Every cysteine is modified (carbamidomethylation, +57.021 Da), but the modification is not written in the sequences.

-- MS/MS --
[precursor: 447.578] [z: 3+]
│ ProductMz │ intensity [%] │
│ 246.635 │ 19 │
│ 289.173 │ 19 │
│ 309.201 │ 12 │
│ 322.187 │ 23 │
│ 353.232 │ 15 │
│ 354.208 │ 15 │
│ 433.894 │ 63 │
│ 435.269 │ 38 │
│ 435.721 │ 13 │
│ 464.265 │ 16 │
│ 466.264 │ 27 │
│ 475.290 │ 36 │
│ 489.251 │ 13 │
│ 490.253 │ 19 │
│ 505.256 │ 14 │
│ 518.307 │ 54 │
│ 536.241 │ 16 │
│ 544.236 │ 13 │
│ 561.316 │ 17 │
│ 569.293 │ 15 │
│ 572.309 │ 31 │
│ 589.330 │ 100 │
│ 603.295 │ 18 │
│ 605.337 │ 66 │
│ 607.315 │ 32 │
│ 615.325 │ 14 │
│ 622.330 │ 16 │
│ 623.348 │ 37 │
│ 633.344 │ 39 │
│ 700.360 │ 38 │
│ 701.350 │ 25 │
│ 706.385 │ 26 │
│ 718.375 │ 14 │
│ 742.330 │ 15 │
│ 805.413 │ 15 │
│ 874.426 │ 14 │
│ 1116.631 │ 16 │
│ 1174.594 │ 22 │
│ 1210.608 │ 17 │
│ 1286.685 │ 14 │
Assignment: IHALTSENTNLK, probability 0.99
Mods: none
Explained intensity: 48%
Backbone bonds with an ion: 6 of 11
Source protein: Uveal autoantigen with coiled-coil domains and ankyrin repeats (UACA, Q9BZF9)
Location: 841-852
Protein's organism: Homo sapiens
Order not shown by the fragments: I1-A3, T9-K12
Peak labels:
- 322.187: b_3
- 435.269: b_4
- 475.290: y_4
- 518.307: b_5-H2O
- 572.309: y_5-NH3
- 589.330: y_5
- 605.337: b_6-H2O
- 623.348: b_6
- 700.360: y_6-H2O
- 701.350: y_6-NH3
- 718.375: y_6
- 805.413: y_7
- 1210.608: y_11-NH3

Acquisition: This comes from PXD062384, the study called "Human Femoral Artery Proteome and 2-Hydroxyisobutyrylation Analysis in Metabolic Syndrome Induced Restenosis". Sample origin: Homo sapiens. Digestion protease: trypsin. These spectra were measured on timsTOF Pro. Multiply charged fragments may be listed at their singly charged m/z, since the data were charge-deconvoluted.